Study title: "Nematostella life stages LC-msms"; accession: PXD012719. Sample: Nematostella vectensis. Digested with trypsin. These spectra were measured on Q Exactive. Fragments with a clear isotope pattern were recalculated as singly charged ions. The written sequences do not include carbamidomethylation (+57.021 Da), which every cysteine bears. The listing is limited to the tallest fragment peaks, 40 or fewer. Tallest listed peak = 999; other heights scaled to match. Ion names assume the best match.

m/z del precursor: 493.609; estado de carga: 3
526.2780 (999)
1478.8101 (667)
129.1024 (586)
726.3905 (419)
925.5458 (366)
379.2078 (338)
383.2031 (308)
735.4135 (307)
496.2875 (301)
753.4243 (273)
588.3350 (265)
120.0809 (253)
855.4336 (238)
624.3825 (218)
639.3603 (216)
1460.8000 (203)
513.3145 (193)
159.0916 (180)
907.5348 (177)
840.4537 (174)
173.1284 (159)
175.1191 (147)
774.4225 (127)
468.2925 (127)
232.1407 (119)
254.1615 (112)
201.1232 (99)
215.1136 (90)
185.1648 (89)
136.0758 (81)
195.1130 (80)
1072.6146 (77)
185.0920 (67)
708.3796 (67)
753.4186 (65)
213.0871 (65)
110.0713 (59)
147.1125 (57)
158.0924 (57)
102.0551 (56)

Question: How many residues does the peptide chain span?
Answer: 12 residues.

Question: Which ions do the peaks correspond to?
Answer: 175.1191 y1, 232.1407 y2, 379.2078 y3, 526.2780 y4, 639.3603 y5, 726.3905 y6, 855.4336 y7, 254.1615 b2, 383.2031 b3, 496.2875 b4, 624.3825 b5, 753.4243 b6, 840.4537 b7, 158.0924 y1-NH3, 215.1136 y2-NH3, 708.3796 y6-H2O, 735.4135 b6-H2O, 468.2925 a4, 1478.8101 p, 173.1284 SI-CO internal, 201.1232 SI internal, 102.0551 Imm-E, 120.0809 Imm-F

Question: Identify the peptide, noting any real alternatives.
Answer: RPEIKESIFFGR
Probability: 99%

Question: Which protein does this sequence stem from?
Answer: Vitellogenin (NEMVEDRAFT_v1g205229, A7S177), residues 267 to 278.

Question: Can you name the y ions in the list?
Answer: y1, y2, y3, y4, y5, y6 and y7.

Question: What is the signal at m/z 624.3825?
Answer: m/z 624.3825 corresponds to b5, i.e. the first 5 residues (RPEIK), charge 1+.

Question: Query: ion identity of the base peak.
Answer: The identity of the m/z 526.2780 peak is y4: the last 4 residues (FFGR), charge 1+.